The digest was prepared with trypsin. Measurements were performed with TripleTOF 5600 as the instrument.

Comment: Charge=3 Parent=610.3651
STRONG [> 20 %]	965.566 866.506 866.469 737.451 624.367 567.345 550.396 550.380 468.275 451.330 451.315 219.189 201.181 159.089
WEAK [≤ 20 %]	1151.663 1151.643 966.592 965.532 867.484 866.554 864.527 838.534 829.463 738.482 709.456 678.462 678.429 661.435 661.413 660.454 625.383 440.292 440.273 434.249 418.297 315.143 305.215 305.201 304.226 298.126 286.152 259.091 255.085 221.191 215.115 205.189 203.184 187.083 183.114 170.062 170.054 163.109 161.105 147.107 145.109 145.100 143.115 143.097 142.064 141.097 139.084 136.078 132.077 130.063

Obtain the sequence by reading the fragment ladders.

For precursor m/z 610.3651 and charge 3+: neutral mass 1828.073 Da.

y series | from C-terminus | start H2O + H+ (19.018):
y1 451.315: +432.297 = K(+304.21)
y2 550.380: +99.065 = V
y4 864.527: +314.147 = possibly Q + W (order not shown)
Taking the last y ion from MH+ leaves 964.55 = an open gap

We read the b series from the N-terminus, starting from a proton (1.007):
b1 468.275: +467.268 = Y with the terminal +304.21
b2 567.345: +99.070 = V
b3 624.367: +57.022 = G
b4 737.451: +113.084 = L/I
b5 866.506: +129.055 = E
b6 965.566: +99.060 = V
b7 1151.643: +186.077 = W
Last b -> MH+ - H2O (whole peptide): 659.43 = an open gap

Joining the ladders at b 1151.643 and y 550.380: 128.07 = Q

Assigned peptide [iTRAQ8plex]-YVGIEVWQVK[iTRAQ8plex], theoretical mass 1828.071 Da. The mass differences alone cannot distinguish L from I.

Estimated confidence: secure
Matched peaks: 136.08 immonium Y, 159.09 immonium W, 305.22 intact tag, 315.14 internal WQ, 451.32 y1, 468.28 b1, 550.38 y2, 567.35 b2, 624.37 b3, 661.41 y3-NH3, 709.46 a4, 737.45 b4, 864.53 y4, 866.51 b5, 965.57 b6, 1151.64 b7